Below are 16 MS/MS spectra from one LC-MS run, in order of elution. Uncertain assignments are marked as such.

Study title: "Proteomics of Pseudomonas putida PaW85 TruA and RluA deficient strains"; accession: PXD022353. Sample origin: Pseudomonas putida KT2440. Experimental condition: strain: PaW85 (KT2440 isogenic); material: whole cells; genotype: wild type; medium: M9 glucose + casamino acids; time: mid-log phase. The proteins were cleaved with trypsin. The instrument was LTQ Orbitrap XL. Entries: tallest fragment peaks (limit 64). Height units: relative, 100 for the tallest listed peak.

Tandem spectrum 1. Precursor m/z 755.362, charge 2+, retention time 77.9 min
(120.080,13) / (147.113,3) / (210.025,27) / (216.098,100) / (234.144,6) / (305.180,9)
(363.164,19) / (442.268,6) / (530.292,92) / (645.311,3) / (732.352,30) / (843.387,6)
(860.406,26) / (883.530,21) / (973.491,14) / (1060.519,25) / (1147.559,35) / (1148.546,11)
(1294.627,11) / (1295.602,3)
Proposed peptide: TNFSSLQSDPQASK, confident, 99%
PTMs: none
Formula: C63H100N18O25
Matched intensity: 85%
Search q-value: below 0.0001
Source protein: OmpA family protein (PP_1502, Q88MR7)
Assignments: 120.080 -> immonium F, 147.113 -> y1, 216.098 -> b2, 234.144 -> y2, 305.180 -> y3, 363.164 -> b3, 530.292 -> y5, 645.311 -> y6, 732.352 -> y7, 843.387 -> y8-NH3, 860.406 -> y8, 973.491 -> y9, 1060.519 -> y10, 1147.559 -> y11, 1294.627 -> y12

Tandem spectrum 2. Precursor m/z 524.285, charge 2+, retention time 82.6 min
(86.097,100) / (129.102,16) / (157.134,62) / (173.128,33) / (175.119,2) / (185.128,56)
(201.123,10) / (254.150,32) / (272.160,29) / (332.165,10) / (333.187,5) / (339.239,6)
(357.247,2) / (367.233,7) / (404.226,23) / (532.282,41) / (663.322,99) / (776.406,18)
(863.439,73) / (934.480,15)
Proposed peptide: LASIMQASAR, confident, 99%
PTMs: none
Formula: C43H78N14O14S
Matched intensity: 96%
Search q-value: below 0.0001
Source protein: Uncharacterized protein (PP_5488, A0A140FW42)
Assignments: 86.097 -> immonium L/I, 157.134 -> a2, 173.128 -> internal SI-CO, 175.119 -> y1, 185.128 -> b2, 201.123 -> internal SI, 254.150 -> b3-H2O, 272.160 -> b3, 332.165 -> y6(2+), 333.187 -> y3, 367.233 -> b4-H2O, 404.226 -> y4, 532.282 -> y5, 663.322 -> y6, 776.406 -> y7, 863.439 -> y8, 934.480 -> y9

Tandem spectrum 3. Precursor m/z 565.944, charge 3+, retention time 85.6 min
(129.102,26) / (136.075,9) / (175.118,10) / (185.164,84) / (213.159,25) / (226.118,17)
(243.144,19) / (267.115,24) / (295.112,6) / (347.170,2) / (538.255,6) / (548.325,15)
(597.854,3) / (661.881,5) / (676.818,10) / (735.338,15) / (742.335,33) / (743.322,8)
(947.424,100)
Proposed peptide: VIMYNKPDGEIC(+57.02)TR, probable, 90%
PTMs: carbamidomethylation on C12
Formula: C72H118N20O23S2
Matched intensity: 80%
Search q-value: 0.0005
Source protein: Pseudouridine synthase (rluB, A0A140FWP7)
Assignments: 136.075 -> immonium Y, 175.118 -> y1, 185.164 -> a2, 213.159 -> b2, 243.144 -> internal NK, 267.115 -> internal MY-CO, 295.112 -> internal MY, 676.818 -> y11(2+), 735.338 -> y6, 742.335 -> y12(2+), 947.424 -> y8

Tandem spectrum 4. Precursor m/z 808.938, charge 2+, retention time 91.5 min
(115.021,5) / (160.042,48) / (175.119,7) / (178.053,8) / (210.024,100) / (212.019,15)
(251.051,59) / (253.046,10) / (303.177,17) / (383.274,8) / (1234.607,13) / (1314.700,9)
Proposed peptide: IIRPSAEYVGVEQR, possible, 60% / none of these, possible, 40%
Assignments: 175.119 -> y1, 303.177 -> y2, 383.274 -> b3, 1234.607 -> y11, 1314.700 -> b12

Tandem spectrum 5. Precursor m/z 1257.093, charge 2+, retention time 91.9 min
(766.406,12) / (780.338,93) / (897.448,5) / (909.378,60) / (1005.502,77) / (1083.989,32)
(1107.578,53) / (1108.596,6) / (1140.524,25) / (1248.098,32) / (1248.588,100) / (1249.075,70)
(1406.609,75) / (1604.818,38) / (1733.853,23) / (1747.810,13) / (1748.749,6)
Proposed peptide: RGHNEADEPNGTQPLMYQQISK, probable, 90%
PTMs: none
Formula: C105H165N33O37S
Matched intensity: 78%
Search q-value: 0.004
Source protein: 2-oxoglutarate dehydrogenase E1 component (sucA, Q88FA9)
Assignments: 766.406 -> y6, 780.338 -> b7, 897.448 -> y7, 909.378 -> b8, 1083.989 -> b19(2+), 1107.578 -> y9, 1140.524 -> b20(2+), 1248.098 -> precursor-H2O(2+), 1248.588 -> precursor-NH3(2+), 1406.609 -> b13, 1604.818 -> y14, 1733.853 -> y15, 1747.810 -> b16

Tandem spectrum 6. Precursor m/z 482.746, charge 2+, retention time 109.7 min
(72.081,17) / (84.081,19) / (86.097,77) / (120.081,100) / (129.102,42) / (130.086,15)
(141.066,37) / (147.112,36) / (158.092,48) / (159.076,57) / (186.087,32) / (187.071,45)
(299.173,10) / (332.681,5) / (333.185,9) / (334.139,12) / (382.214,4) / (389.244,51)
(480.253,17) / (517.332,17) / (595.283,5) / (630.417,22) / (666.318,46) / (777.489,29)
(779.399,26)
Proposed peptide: NALADFASR, confident, 99%
PTMs: none
Formula: C41H65N13O14
Matched intensity: 67%
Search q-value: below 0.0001
Source protein: Ditrans,polycis-undecaprenyl-diphosphate synthase ((2E,6E)-farnesyl-diphosphate specific) (uppS, Q88MH6)
Assignments: 86.097 -> immonium L/I, 120.081 -> immonium F, 141.066 -> internal AS-H2O, 158.092 -> a2, 159.076 -> internal AS, 186.087 -> b2, 187.071 -> internal AD, 299.173 -> b3, 333.185 -> y3, 334.139 -> internal ADF, 480.253 -> y4, 595.283 -> y5, 666.318 -> y6, 779.399 -> y7

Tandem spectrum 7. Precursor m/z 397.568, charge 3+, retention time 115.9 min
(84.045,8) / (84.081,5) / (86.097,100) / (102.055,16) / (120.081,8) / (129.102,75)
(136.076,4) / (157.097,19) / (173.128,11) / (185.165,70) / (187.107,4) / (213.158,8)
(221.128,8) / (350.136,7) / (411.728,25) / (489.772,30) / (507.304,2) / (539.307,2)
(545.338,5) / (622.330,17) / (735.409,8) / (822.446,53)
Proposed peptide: LVGVSIDRFGK, confident, 99%
PTMs: none
Formula: C54H91N15O15
Matched intensity: 88%
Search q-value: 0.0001
Source protein: Glycine dehydrogenase (decarboxylating) 1 (gcvP1, Q88P65)
Assignments: 84.081 -> immonium K-NH3, 86.097 -> immonium L/I, 120.081 -> immonium F, 129.102 -> y1-H2O, 157.097 -> internal VG, 185.165 -> a2, 187.107 -> y2-NH3, 213.158 -> b2, 411.728 -> y7(2+), 489.772 -> y9(2+), 507.304 -> y4, 539.307 -> y10(2+), 622.330 -> y5, 735.409 -> y6, 822.446 -> y7

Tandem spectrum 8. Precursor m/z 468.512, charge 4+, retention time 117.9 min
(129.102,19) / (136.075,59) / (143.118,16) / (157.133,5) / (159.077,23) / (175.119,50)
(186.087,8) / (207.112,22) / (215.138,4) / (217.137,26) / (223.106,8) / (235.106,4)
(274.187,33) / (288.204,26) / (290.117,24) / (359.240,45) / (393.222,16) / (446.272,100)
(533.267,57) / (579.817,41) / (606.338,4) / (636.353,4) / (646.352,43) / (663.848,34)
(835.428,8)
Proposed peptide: ANGLKKEELEVDVSAIR, likely, 75% / ANGLKKEELDVDISAIR, unlikely, 15%
More than one peptide fits the precursor and some of the fragments.
Assignments for the first candidate: 175.119 -> y1, 186.087 -> b2, 288.204 -> y2, 359.240 -> y3, 446.272 -> y4, 606.338 -> b11(2+), 663.848 -> b12(2+)

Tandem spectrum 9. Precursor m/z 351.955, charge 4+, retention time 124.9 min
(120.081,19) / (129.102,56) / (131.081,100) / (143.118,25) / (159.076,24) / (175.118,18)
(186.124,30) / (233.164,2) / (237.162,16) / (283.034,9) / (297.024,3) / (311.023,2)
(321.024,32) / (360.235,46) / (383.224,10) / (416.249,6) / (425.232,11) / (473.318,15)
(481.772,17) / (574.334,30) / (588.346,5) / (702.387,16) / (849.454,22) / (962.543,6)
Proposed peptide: SAVGKLFNDLGKR, confident, 99%
PTMs: none
Formula: C62H105N19O18
Matched intensity: 75%
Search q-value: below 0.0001
Source protein: Large ribosomal subunit protein bL17 (rplQ, Q88QL0)
Assignments: 120.081 -> immonium F, 131.081 -> a2, 159.076 -> b2, 175.118 -> y1, 186.124 -> internal GK, 237.162 -> y4(2+), 360.235 -> y3, 383.224 -> y10(3+), 416.249 -> y11(3+), 425.232 -> y7(2+), 473.318 -> y4, 481.772 -> y8(2+), 574.334 -> y10(2+), 588.346 -> y5, 702.387 -> y6, 849.454 -> y7, 962.543 -> y8

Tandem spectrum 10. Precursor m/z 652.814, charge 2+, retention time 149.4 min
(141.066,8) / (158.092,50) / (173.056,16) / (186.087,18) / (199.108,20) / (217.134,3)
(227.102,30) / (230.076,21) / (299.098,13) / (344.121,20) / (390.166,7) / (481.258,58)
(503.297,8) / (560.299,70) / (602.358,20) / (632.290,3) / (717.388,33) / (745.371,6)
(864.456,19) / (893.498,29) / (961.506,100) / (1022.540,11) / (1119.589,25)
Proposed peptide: DGGNPFDVNLTR, confident, 99%
PTMs: none
Formula: C55H85N17O20
Matched intensity: 59%
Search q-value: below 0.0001
Source protein: Carboxy-terminal-processing protease (ctpA, Q88CX2)
Assignments: 158.092 -> y1-NH3, 173.056 -> b2, 230.076 -> b3, 344.121 -> b4, 481.258 -> y8(2+), 503.297 -> y4, 602.358 -> y5, 717.388 -> y6, 864.456 -> y7, 961.506 -> y8

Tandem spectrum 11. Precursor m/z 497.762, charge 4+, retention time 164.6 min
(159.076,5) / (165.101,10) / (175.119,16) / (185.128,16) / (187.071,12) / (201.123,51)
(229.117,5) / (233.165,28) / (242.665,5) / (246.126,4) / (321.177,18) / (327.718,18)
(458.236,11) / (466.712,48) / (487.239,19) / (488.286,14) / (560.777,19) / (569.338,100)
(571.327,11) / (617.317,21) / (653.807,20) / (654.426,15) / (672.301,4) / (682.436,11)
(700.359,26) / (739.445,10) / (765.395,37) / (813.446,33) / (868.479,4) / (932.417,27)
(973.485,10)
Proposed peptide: LREIGLGEFC(+57.02)LELHSSK, confident, 99%
PTMs: carbamidomethylation on C10
Formula: C87H142N24O27S
Matched intensity: 52%
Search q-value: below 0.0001
Source protein: DNA helicase-related protein (PP_3691, Q88GN0)
Assignments: 159.076 -> internal GE-CO, 187.071 -> internal GE, 321.177 -> y3, 458.236 -> y4, 487.239 -> y8(2+), 560.777 -> y9(2+), 569.338 -> b5, 571.327 -> y5, 653.807 -> y11(2+), 654.426 -> a6, 682.436 -> b6, 700.359 -> y6, 739.445 -> b7, 813.446 -> y7, 868.479 -> b8, 973.485 -> y8

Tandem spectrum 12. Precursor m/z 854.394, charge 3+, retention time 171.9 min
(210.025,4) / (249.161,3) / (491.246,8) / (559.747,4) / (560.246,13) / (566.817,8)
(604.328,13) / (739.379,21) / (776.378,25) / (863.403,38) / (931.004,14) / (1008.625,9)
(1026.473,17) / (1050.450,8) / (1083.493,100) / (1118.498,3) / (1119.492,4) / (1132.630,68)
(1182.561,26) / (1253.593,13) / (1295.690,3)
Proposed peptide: YIGDMANGNIC(+57.02)VAVGYSGDLEQSK, probable, 90%
PTMs: carbamidomethylation on C11
Formula: C108H169N29O39S2
Matched intensity: 61%
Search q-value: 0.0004
Source protein: Spermidine/putrescine ABC transporter-periplasmic subunit (spuD, Q88CJ9)
Assignments: 249.161 -> a2, 491.246 -> y4, 604.328 -> y5, 776.378 -> y7, 863.403 -> y8, 1026.473 -> y9, 1083.493 -> y10, 1182.561 -> y11, 1253.593 -> y12

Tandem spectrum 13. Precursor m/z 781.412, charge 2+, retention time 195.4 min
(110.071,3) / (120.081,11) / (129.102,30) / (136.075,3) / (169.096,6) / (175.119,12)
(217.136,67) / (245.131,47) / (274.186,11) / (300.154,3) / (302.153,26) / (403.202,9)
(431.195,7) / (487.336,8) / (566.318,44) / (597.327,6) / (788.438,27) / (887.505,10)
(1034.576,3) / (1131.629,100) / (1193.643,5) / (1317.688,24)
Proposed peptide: MLGEPFVWDALKR, confident, 99%
PTMs: none
Formula: C73H112N18O18S
Matched intensity: 86%
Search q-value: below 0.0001
Source protein: endopeptidase La (PP_0680, Q88Q18)
Assignments: 120.081 -> immonium F, 175.119 -> y1, 217.136 -> a2, 245.131 -> b2, 300.154 -> internal LGE, 302.153 -> b3, 403.202 -> a4, 431.195 -> b4, 487.336 -> y4, 566.318 -> y9(2+), 788.438 -> y6, 887.505 -> y7, 1034.576 -> y8, 1131.629 -> y9, 1317.688 -> y11

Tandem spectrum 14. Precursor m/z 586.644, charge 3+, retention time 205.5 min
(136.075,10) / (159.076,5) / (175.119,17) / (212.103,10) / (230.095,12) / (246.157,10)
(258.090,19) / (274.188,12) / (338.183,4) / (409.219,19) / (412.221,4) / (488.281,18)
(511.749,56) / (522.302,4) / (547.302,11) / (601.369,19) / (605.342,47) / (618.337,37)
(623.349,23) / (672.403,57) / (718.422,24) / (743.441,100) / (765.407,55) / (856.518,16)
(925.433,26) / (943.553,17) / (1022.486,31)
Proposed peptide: SIHAITIPC(+57.02)FAQMLR, confident, 99%
PTMs: carbamidomethylation on C9
Formula: C78H128N22O20S2
Matched intensity: 58%
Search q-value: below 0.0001
Source protein: DUF1993 domain-containing protein (PP_5531, A0A140FW85)
Assignments: 175.119 -> y1, 230.095 -> internal PC(+57.02)-CO, 258.090 -> internal PC(+57.02), 338.183 -> b3, 409.219 -> b4, 511.749 -> y8(2+), 522.302 -> b5, 547.302 -> y4, 605.342 -> b6-H2O, 618.337 -> y5, 623.349 -> b6, 718.422 -> b7-H2O, 765.407 -> y6, 925.433 -> y7, 1022.486 -> y8

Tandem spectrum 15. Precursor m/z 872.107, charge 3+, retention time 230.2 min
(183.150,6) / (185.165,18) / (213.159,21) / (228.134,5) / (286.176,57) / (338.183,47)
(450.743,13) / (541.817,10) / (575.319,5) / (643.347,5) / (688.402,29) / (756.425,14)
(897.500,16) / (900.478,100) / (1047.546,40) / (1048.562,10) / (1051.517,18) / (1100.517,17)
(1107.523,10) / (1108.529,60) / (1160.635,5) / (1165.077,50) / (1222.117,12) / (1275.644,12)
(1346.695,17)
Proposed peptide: TAILNNLEFDHADIFPDLASIER, probable, 90%
PTMs: none
Formula: C117H180N30O38
Matched intensity: 69%
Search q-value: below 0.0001
Source protein: UDP-N-acetylmuramate--L-alanyl-gamma-D-glutamyl-meso-2,6-diaminoheptandioate ligase (mpl, Q88QE7)
Assignments: 228.134 -> internal LN, 286.176 -> b3, 450.743 -> y8(2+), 575.319 -> y5, 688.402 -> y6, 900.478 -> y8, 1047.546 -> y9, 1051.517 -> y18(2+), 1108.529 -> y19(2+), 1160.635 -> y10, 1165.077 -> y20(2+), 1275.644 -> y11, 1346.695 -> y12

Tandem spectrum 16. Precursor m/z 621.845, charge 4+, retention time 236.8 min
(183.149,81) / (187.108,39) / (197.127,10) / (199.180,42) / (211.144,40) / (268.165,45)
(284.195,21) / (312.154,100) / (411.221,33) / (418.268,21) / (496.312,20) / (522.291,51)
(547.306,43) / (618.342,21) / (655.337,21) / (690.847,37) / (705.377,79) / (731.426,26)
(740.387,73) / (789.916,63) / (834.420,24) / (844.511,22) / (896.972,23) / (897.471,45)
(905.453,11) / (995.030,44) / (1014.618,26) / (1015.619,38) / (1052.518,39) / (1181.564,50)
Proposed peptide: VSVPLPVDVVVAKEFAESAEATVK, confident, 99%
PTMs: none
Formula: C113H186N26O36
Matched intensity: 85%
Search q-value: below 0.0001
Source protein: Phosphoglycerate kinase (pgk, Q88D64)
Assignments: 183.149 -> internal PL-CO, 187.108 -> b2, 197.127 -> internal VP, 211.144 -> internal PL, 268.165 -> b3-H2O, 312.154 -> internal PVD, 411.221 -> internal PVDV, 418.268 -> y4, 496.312 -> b5, 522.291 -> internal PLPVD, 547.306 -> y5, 618.342 -> y6, 655.337 -> y12(2+), 690.847 -> y13(2+), 705.377 -> y7, 740.387 -> y14(2+), 789.916 -> y15(2+), 834.420 -> y8, 896.972 -> y17(2+), 897.471 -> y17(2+) M+1, 905.453 -> y9, 995.030 -> y19(2+), 1052.518 -> y10, 1181.564 -> y11
Probably mixed in: LLGLLSIGDLVK, charge 2, m/z 620.90; its peaks: 284.195 -> b3, 731.426 -> y7, 844.511 -> y8, 1014.618 -> y10